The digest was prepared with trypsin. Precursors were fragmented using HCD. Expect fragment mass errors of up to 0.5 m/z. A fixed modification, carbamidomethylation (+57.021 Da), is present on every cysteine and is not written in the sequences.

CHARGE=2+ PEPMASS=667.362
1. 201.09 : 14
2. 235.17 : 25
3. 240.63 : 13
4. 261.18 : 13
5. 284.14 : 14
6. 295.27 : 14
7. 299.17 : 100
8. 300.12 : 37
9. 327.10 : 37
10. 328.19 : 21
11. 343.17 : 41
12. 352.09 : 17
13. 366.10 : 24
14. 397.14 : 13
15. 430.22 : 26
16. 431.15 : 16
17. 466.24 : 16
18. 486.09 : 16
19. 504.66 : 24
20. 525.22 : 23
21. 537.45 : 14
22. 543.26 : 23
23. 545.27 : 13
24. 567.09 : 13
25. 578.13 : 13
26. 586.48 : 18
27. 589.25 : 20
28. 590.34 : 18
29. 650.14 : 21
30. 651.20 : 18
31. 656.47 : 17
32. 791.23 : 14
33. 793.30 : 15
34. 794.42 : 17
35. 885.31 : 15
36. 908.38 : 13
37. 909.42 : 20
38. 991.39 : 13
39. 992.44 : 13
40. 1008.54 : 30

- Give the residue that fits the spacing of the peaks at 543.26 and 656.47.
  The match is leucine or isoleucine (L/I): gap 113.21, residue mass 113.08.

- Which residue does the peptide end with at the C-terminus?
  The residue is lysine (K).

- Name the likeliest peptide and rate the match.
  {"YYVDHLLSPVK": "firm"}

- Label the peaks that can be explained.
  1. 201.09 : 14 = ?
2. 235.17 : 25 = ?
3. 240.63 : 13 = ?
4. 261.18 : 13 = ?
5. 284.14 : 14 = ?
6. 295.27 : 14 = ?
7. 299.17 : 100 = a(2)
8. 300.12 : 37 = ?
9. 327.10 : 37 = b(2)
10. 328.19 : 21 = ?
11. 343.17 : 41 = y(3)
12. 352.09 : 17 = ?
13. 366.10 : 24 = ?
14. 397.14 : 13 = y(7)(2+)
15. 430.22 : 26 = y(4)
16. 431.15 : 16 = ?
17. 466.24 : 16 = ?
18. 486.09 : 16 = ?
19. 504.66 : 24 = ?
20. 525.22 : 23 = ?
21. 537.45 : 14 = ?
22. 543.26 : 23 = y(5)
23. 545.27 : 13 = ?
24. 567.09 : 13 = ?
25. 578.13 : 13 = ?
26. 586.48 : 18 = ?
27. 589.25 : 20 = ?
28. 590.34 : 18 = ?
29. 650.14 : 21 = ?
30. 651.20 : 18 = ?
31. 656.47 : 17 = y(6)
32. 791.23 : 14 = b(6)
33. 793.30 : 15 = ?
34. 794.42 : 17 = ?
35. 885.31 : 15 = ?
36. 908.38 : 13 = y(8)
37. 909.42 : 20 = ?
38. 991.39 : 13 = b(8)
39. 992.44 : 13 = ?
40. 1008.54 : 30 = ?

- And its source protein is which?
  Heat-inducible transcription repressor HrcA (hrcA, P25499), residues 73 to 83.

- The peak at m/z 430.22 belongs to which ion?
  The annotation at m/z 430.22 is y(4), which stands for the last 4 residues (SPVK), charge 1+.

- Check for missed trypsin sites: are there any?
  None present.